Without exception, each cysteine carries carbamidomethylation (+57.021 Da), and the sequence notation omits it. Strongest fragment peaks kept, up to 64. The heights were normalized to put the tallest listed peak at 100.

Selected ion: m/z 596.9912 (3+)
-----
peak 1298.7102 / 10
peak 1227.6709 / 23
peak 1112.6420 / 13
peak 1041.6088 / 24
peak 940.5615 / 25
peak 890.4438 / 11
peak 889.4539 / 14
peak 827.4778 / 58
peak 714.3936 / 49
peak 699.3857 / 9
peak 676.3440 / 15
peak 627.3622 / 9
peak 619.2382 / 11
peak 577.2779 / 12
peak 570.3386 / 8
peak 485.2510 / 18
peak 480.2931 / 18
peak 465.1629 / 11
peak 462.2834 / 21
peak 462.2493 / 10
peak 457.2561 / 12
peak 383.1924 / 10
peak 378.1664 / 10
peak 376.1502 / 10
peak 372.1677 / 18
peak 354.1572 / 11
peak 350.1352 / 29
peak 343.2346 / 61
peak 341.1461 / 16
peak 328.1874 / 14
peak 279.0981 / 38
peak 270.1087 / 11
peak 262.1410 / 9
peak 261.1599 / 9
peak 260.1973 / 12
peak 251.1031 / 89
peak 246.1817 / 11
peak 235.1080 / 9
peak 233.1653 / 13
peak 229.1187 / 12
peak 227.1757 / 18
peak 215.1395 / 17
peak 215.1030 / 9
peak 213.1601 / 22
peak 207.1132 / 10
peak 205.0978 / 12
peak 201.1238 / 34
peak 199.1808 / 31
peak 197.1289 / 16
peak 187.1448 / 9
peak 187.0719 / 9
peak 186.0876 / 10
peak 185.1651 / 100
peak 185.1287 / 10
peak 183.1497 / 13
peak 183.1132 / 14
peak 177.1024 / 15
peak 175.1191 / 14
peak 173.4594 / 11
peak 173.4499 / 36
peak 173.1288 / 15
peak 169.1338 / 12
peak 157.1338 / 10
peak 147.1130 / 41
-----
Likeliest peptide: IVDYADATILSFHPVK
Conf.: 99%
Mods: none | Formula: C84H129N19O24 | Calculated monoisotopic mass: 1787.9458 Da | Intensity explained: 47% | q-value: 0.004 | From protein: UDP-4-keto-6-deoxy-N-acetylglucosamine 4-aminotransferase (pseC, D5RFF7) | Location: 169-184 | Organism: Fusobacterium nucleatum | Observed mass: 1787.952 Da | Peptide ends: one end was not made by the enzyme
Labelled peaks:
-----
peak 1298.7102 / 10 (y(12))
peak 1227.6709 / 23 (y(11))
peak 1112.6420 / 13 (y(10))
peak 1041.6088 / 24 (y(9))
peak 940.5615 / 25 (y(8))
peak 890.4438 / 11 (?)
peak 889.4539 / 14 (?)
peak 827.4778 / 58 (y(7))
peak 714.3936 / 49 (y(6))
peak 699.3857 / 9 (?)
peak 676.3440 / 15 (?)
peak 627.3622 / 9 (y(5))
peak 619.2382 / 11 (?)
peak 577.2779 / 12 (?)
peak 570.3386 / 8 (?)
peak 485.2510 / 18 (internal LSFH)
peak 480.2931 / 18 (y(4))
peak 465.1629 / 11 (internal DYAD)
peak 462.2834 / 21 (y(4)-H2O)
peak 462.2493 / 10 (?)
peak 457.2561 / 12 (?)
peak 383.1924 / 10 (?)
peak 378.1664 / 10 (internal VDY)
peak 376.1502 / 10 (?)
peak 372.1677 / 18 (internal SFH)
peak 354.1572 / 11 (internal SFH-H2O)
peak 350.1352 / 29 (internal DYA)
peak 343.2346 / 61 (y(3))
peak 341.1461 / 16 (?)
peak 328.1874 / 14 (b(3))
peak 279.0981 / 38 (?)
peak 270.1087 / 11 (?)
peak 262.1410 / 9 (?)
peak 261.1599 / 9 (?)
peak 260.1973 / 12 (?)
peak 251.1031 / 89 (?)
peak 246.1817 / 11 (y(2))
peak 235.1080 / 9 (?)
peak 233.1653 / 13 (?)
peak 229.1187 / 12 (?)
peak 227.1757 / 18 (?)
peak 215.1395 / 17 (?)
peak 215.1030 / 9 (?)
peak 213.1601 / 22 (b(2))
peak 207.1132 / 10 (?)
peak 205.0978 / 12 (?)
peak 201.1238 / 34 (?)
peak 199.1808 / 31 (?)
peak 197.1289 / 16 (?)
peak 187.1448 / 9 (?)
peak 187.0719 / 9 (?)
peak 186.0876 / 10 (?)
peak 185.1651 / 100 (a(2))
peak 185.1287 / 10 (?)
peak 183.1497 / 13 (?)
peak 183.1132 / 14 (?)
peak 177.1024 / 15 (?)
peak 175.1191 / 14 (?)
peak 173.4594 / 11 (?)
peak 173.4499 / 36 (?)
peak 173.1288 / 15 (?)
peak 169.1338 / 12 (?)
peak 157.1338 / 10 (?)
peak 147.1130 / 41 (y(1))
-----

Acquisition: The sample is from Fusobacterium nucleatum subsp. nucleatum ATCC 23726. Sample details: strain: ATCC 23726; material: cells; genome: NZ_CP028109.1. For digestion, trypsin was used. Instrument = Orbitrap Fusion; fragmentation = HCD.